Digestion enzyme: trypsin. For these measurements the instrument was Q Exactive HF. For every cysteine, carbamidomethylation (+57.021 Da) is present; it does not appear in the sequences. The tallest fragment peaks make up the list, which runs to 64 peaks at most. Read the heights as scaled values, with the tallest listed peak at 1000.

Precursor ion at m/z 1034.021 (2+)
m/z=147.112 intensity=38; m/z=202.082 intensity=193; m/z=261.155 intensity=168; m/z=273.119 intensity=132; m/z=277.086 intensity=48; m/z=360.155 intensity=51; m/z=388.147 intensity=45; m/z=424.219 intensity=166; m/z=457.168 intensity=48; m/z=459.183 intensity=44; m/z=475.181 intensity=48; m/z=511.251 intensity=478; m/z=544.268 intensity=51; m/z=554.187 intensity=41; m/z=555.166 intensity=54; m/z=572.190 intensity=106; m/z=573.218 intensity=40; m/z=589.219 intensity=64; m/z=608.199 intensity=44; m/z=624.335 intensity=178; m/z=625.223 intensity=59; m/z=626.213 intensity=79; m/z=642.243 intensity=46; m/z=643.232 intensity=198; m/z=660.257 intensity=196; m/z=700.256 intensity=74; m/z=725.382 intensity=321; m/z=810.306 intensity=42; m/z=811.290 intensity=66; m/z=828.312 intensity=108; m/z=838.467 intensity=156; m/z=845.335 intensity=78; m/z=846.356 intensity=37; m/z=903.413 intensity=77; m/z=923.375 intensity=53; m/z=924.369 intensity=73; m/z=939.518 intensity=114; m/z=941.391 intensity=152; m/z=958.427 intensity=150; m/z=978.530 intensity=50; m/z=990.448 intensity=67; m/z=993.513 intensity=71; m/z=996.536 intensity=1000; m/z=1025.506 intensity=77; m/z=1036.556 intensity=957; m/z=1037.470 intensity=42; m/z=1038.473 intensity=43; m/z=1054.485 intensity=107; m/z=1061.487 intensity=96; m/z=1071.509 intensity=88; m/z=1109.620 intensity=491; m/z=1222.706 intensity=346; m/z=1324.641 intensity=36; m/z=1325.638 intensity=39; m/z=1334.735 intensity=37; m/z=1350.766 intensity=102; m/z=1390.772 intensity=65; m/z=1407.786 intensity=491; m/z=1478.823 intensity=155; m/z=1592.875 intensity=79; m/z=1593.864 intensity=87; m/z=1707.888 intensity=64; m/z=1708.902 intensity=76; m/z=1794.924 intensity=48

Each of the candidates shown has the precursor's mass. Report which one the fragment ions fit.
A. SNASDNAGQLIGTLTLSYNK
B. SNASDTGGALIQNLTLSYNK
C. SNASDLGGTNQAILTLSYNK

It's A: SNASDNAGQLIGTLTLSYNK.

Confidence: firm, 99%
Fragment matches: y1 147.11, b2 202.08, y2 261.16, b3 273.12, b4 360.16, internal NASD 388.15, y3 424.22, b5-H2O 457.17, b5 475.18, y4 511.25, b6-NH3 572.19, b6 589.22, y5 624.34, b7-H2O 642.24, b7-NH3 643.23, b7 660.26, b8-NH3 700.26, y6 725.38, b9-NH3 828.31, y7 838.47, b9 845.34, y8 939.52, b10-NH3 941.39, b10 958.43, y9-H2O 978.53, y9 996.54, precursor-NH3^2 1025.51, b11-NH3 1054.49, b11 1071.51, y10 1109.62, y11 1222.71, b14-H2O 1324.64, b14-NH3 1325.64, y12 1350.77, y13 1407.79, y14 1478.82, y15 1592.88, y16 1707.89, y16 13C 1708.90, y17 1794.92